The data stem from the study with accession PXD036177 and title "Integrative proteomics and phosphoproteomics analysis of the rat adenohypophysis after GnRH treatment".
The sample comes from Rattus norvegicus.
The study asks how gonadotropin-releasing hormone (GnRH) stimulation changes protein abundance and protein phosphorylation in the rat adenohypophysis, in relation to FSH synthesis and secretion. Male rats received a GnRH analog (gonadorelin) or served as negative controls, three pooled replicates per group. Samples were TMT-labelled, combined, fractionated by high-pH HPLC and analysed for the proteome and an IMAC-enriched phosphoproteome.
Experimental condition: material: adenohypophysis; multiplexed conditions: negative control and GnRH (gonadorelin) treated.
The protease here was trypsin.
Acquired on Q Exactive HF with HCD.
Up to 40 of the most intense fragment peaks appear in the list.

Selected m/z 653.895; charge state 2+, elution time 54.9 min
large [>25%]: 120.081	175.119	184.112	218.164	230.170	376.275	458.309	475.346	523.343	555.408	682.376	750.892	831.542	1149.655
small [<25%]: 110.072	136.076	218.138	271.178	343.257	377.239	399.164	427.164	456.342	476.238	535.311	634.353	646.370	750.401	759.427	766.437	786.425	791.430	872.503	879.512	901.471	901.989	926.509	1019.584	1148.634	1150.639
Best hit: [TMT6plex]-MDLGLLFLR (prob. 99%)
Molecular formula: C58[13C]4H104N13[15N]O14S; Theoretical neutral mass: 1305.7682 Da; Taxon: Rattus norvegicus; Observed mass: 1305.775 Da; Order not shown by the fragments: M1-D2, L3-L5
Peak labels: y1 (175.119); y7 (831.542); b2 (476.238); b5 (759.427); b6 (872.503); b7 (1019.584); y2-NH3 (271.178); immonium F (120.081); intact tag (230.170)